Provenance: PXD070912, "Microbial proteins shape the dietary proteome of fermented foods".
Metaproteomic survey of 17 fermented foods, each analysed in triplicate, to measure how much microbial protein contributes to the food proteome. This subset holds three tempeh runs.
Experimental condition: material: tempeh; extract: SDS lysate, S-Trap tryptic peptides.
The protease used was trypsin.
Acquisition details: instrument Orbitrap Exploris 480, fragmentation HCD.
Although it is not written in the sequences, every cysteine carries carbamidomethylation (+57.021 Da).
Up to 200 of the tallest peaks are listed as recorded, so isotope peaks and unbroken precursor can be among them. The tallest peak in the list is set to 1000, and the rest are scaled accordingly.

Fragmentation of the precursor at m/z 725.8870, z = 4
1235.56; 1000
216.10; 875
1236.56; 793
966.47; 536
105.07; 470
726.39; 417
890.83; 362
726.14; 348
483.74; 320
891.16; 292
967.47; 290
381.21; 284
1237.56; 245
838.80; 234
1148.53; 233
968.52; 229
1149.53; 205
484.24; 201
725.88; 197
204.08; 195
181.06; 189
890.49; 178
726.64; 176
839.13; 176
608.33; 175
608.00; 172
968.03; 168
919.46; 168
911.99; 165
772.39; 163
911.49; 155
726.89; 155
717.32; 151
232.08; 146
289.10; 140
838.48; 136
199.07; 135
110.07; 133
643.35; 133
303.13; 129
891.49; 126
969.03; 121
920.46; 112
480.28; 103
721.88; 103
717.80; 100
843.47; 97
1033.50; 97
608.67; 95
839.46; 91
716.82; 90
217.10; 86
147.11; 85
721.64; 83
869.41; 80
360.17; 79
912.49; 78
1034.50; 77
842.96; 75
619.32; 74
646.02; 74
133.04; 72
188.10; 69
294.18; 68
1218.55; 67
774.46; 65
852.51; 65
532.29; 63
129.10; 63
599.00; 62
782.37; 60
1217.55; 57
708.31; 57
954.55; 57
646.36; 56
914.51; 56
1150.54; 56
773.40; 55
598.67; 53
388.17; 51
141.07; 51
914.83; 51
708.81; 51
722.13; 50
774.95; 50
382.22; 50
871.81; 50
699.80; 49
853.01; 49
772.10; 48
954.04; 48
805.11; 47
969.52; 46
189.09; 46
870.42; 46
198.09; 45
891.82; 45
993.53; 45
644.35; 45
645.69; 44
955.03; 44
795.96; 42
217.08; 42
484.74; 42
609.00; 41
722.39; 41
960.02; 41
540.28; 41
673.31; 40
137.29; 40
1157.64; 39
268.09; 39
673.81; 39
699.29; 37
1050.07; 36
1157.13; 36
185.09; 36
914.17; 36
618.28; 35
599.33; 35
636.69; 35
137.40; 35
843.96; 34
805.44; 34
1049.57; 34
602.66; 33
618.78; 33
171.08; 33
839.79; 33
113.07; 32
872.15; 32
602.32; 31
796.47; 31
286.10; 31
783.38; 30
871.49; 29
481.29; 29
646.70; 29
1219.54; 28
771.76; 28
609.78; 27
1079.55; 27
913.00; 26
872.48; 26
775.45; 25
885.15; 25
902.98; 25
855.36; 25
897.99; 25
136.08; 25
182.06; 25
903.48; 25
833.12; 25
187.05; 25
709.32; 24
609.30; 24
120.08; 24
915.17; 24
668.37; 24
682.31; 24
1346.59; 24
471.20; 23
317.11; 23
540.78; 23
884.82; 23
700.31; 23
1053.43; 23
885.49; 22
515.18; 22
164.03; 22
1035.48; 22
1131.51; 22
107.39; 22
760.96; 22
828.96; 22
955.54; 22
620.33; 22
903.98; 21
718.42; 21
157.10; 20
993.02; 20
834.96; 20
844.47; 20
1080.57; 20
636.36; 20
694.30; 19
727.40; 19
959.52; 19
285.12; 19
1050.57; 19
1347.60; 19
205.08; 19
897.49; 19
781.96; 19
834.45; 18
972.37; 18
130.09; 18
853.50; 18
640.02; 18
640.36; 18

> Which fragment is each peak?
- 966.47: y8
- 890.83: y24+++ 13C
- 483.74: y8++
- 891.16: y24+++ 13C2
- 967.47: y8 13C
- 484.24: y8++ 13C
- 204.08: a2
- 890.49: y24+++
- 608.33: b17+++ 13C
- 608.00: b17+++
- 968.03: b18++
- 911.99: b17++ 13C
- 911.49: b17++
- 232.08: b2
- 289.10: b3
- 110.07: imm(H)
- 891.49: y24+++ 13C3
- 721.88: prec-NH3++++ 13C
- 843.47: b16++ 13C
- 608.67: b17+++ 13C2
- 721.64: prec-NH3++++
- 869.41: y7
- 360.17: a4
- 912.49: b17++ 13C2
- 842.96: b16++
- 619.32: y5
- 646.02: b18+++ 13C
- 133.04: a1
- 532.29: y4
- 646.36: b18+++ 13C2
- 914.51: y25+++ 13C
- 388.17: b4
- 914.83: y25+++ 13C2
- 722.13: prec-NH3++++ 13C2
- 870.42: y7 13C
- 993.53: y17++ 13C
- 645.69: b18+++
- 484.74: y8++ 13C2
- 609.00: b17+++ 13C3
- 722.39: prec-NH3++++ 13C3
- 960.02: b18-NH3++ 13C
- 540.28: y9++
- 1157.64: y20++ 13C
- 1050.07: y18++ 13C
- 1157.13: y20++
- 914.17: y25+++
- 843.96: b16++ 13C2
- 1049.57: y18++
- 871.49: y23+++
- 771.76: y20+++
- 1079.55: y9
- 913.00: b17++ 13C3
- 902.98: b17-NH3++
- 136.08: imm(Y)
- 903.48: b17-NH3++ 13C
- 915.17: y25+++ 13C3
- 471.20: b5-H2O
- 540.78: y9++ 13C
- 620.33: y5 13C
- 903.98: b17-NH3++ 13C2
- 993.02: y17++
- 834.96: b16-NH3++ 13C
- 844.47: b16++ 13C3
- 1080.57: y9 13C
- 959.52: b18-NH3++
- 1050.57: y18++ 13C2
- 205.08: a2 13C
- 834.45: b16-NH3++

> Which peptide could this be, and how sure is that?
* CAGVTVSKLTLNRNGLHLPSYSPYPR - 99%
Further peaks fit a co-eluting peptide: SQSDNFEYVSFK, 2+, precursor 725.83. Ions: y1 147.11, b2 216.10, y2 294.18, b3 303.13, y3 381.21, y4 480.28, y5 643.35, y6 772.39, y7 919.46, y8 1033.50, y9 1148.53, y10 1235.56